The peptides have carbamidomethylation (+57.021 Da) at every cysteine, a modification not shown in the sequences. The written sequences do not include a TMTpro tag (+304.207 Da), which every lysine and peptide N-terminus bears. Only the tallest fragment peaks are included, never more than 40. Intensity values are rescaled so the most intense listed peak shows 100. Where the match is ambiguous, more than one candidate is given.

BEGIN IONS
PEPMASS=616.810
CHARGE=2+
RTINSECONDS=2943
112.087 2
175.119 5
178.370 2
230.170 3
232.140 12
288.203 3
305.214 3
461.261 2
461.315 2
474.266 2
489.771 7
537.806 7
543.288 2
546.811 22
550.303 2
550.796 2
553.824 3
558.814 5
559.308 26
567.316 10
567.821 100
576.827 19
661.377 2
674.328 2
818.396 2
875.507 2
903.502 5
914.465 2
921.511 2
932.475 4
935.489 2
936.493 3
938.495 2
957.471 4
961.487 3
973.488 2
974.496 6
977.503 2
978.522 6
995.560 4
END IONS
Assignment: RMS(+79.97)LEGR
P(correct): 99%
Molecular formula: C41[13C]7H87N14[15N]2O17PS | Theoretical neutral mass: 1231.6069 Da | Measured neutral mass: 1231.605 Da
Interpreted peaks: 175.119 = y1; 232.140 = y2; 474.266 = y4; 461.315 = b1; 543.288 = y5-H3PO4; 674.328 = y6-H3PO4; 661.377 = b3-H3PO4; 903.502 = b5-H3PO4; 567.821 = parent-H3PO4^2+; 112.087 = imm R-NH3; 305.214 = whole tag

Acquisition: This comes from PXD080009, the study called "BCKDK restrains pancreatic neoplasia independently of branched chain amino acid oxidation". organism=Mus musculus. Experimental condition: material: pancreas tissue; extract: phosphopeptide enrichment (Fe-NTA). Digested with trypsin. The spectra come from Orbitrap Fusion Lumos, and fragmentation was by HCD.